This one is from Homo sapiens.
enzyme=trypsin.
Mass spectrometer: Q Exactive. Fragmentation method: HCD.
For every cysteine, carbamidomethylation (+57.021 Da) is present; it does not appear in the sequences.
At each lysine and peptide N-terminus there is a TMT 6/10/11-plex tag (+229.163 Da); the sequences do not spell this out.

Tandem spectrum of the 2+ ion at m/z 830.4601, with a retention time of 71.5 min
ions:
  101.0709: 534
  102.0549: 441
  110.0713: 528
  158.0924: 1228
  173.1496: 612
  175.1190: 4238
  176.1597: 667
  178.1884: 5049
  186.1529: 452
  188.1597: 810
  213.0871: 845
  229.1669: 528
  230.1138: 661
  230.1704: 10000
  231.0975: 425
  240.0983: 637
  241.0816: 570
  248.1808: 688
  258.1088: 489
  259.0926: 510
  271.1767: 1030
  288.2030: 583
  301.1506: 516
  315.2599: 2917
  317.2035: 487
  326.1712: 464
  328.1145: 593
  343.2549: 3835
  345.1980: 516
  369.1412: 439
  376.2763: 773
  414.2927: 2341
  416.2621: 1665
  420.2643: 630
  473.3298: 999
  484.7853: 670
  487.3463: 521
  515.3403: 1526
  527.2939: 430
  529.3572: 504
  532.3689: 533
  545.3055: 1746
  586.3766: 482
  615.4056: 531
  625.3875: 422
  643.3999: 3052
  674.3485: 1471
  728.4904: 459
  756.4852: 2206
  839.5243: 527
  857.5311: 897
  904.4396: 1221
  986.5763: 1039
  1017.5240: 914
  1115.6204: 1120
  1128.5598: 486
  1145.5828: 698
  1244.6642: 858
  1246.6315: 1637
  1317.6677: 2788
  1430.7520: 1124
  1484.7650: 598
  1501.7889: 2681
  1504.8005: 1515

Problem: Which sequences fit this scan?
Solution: LATQLTEEEQIR
Estimated probability: 99%

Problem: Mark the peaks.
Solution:
175.1190,y1
288.2030,y2
416.2621,y3
545.3055,y4
674.3485,y5
904.4396,y7
1017.5240,y8
1145.5828,y9
1246.6315,y10
1317.6677,y11
343.2549,b1
414.2927,b2
515.3403,b3
643.3999,b4
756.4852,b5
857.5311,b6
986.5763,b7
1115.6204,b8
1244.6642,b9
158.0924,y1-NH3
271.1767,y2-NH3
527.2939,y4-H2O
1128.5598,y9-NH3
625.3875,b4-H2O
839.5243,b6-H2O
315.2599,a1
487.3463,a3
615.4056,a4
728.4904,a5
213.0871,int TE-H2O
230.1138,int TQ
231.0975,int TE
240.0983,int EQ-H2O
241.0816,int EE-H2O
258.1088,int EQ
259.0926,int EE
301.1506,int ATQ
101.0709,immonium Q
102.0549,immonium E
230.1704,whole tag

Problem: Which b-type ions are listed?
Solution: b1, b2, b3, b4, b5, b6, b7, b8 and b9.

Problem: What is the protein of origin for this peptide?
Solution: RING finger protein 11 (RNF11, Q9Y3C5), residues 58 to 69.

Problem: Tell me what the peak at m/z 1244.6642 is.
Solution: m/z 1244.6642 = b9; the first 9 residues (LATQLTEEE), charge 1+.

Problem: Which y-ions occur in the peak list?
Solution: y1, y2, y3, y4, y5, y7, y8, y9, y10 and y11.